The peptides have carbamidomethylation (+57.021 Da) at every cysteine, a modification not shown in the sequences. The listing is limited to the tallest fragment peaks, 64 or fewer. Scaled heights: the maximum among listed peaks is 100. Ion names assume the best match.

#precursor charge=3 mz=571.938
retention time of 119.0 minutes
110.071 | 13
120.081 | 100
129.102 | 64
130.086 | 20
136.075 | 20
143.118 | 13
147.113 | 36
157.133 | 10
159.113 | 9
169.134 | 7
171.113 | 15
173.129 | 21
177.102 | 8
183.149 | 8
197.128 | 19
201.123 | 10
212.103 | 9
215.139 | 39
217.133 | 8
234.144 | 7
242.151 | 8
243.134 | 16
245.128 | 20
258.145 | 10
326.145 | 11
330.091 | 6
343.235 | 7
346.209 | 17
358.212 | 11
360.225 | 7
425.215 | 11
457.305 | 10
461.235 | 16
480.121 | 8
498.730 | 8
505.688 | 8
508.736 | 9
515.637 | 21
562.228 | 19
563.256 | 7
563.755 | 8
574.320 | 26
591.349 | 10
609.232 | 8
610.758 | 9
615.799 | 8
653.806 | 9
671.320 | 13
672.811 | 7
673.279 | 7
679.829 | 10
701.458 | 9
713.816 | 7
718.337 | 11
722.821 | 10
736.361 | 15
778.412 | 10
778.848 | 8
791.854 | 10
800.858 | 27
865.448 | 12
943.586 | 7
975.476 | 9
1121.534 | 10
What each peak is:
  147.11 y1 +K
  234.14 y2 +S
  591.35 y5 +PLF
  673.28 y11++
  722.82 y12++ +V
  800.86 y14++ +GV
  171.11 b2 +IG
  129.10 y1-H2O
  130.09 y1-NH3
  574.32 y5-NH3
  713.82 y12-H2O++
  791.85 y14-H2O++
  143.12 a2
  358.21 PLF internal
  120.08 F immonium
Match: IGVVGPWTCDPLFSK with a calcium ion in place of two protons (+37.947 Da) (unlocalised), fairly confident
Protein: Retinal guanylyl cyclase 2 (GUCY2F, O02740) | Precursor neutral mass: 1712.792 Da

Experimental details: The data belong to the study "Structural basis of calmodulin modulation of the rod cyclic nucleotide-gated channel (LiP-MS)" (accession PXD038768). Sample source (organism): Bos taurus. The sample: material: rod outer segment membranes. For digestion, trypsin was used. Instrument: Orbitrap Exploris 480; fragmentation: HCD.